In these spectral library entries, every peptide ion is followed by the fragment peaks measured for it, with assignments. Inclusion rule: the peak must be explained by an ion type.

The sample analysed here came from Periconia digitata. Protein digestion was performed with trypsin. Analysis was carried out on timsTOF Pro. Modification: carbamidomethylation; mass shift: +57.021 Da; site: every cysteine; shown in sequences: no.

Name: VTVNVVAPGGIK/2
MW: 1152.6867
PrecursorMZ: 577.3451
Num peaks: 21
282.178 6 b_3-H2O+
315.162 2 internal-TVN
367.230 2 internal-VVAP
412.253 2 internal-VNVV
414.231 11 b_4+
471.288 23 y_5+
485.304 9 a_5+
495.283 3 b_5-H2O+
513.305 12 b_5+
542.325 41 y_6+
568.341 2 precursor-H2O++
594.354 3 b_6-H2O+
641.391 100 y_7+
740.462 30 y_8+
837.464 8 b_9+
854.506 87 y_9+
936.557 3 y_10-NH3+
953.575 47 y_10+
1037.593 10 y_11-NH3+
1054.619 16 y_11+
1153.680 19 precursor+
How sure: 99%

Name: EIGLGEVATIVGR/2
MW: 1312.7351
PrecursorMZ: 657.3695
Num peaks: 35
215.134 2 a_2+
225.119 2 b_2-H2O+
282.139 3 b_3-H2O+
300.149 10 b_3+
331.205 5 y_3+
385.240 2 a_4+
413.234 5 b_4+
426.279 2 y_4-H2O+
442.249 2 y_9-H2O++
444.284 6 y_4+
452.246 14 b_5-H2O+
470.251 1 b_5+
498.785 2 y_10-H2O++
545.335 18 y_5+
581.291 13 b_6-H2O+
592.845 3 y_12++
599.302 4 b_6+
616.375 44 y_6+
648.370 2 precursor-H2O++
648.864 4 precursor-NH3++
680.358 8 b_7-H2O+
698.358 4 b_7+
715.442 38 y_7+
741.412 1 a_8+
751.394 4 b_8-H2O+
769.419 3 b_8+
827.476 2 y_8-NH3+
844.484 36 y_8+
852.433 3 b_9-H2O+
884.483 4 y_9-NH3+
901.503 100 y_9+
965.513 3 b_10-H2O+
1014.605 13 y_10+
1053.605 6 y_11-H2O+
1071.611 42 y_11+
How sure: 99%

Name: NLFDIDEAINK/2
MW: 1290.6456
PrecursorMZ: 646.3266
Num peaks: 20
200.137 2 a_2+
358.176 2 b_3-NH3+
375.196 8 b_3+
401.718 1 y_7++
445.273 3 y_4+
473.197 4 b_4-NH3+
490.224 6 b_4+
557.289 4 y_5-NH3+
574.312 5 y_5+
603.309 5 b_5+
637.318 2 precursor-H2O++
689.340 28 y_6+
802.423 25 y_7+
901.379 2 b_8-NH3+
917.455 68 y_8+
1013.478 1 b_9-H2O+
1031.492 1 b_9+
1046.512 4 y_9-H2O+
1064.517 100 y_9+
1177.615 3 y_10+
How sure: 99%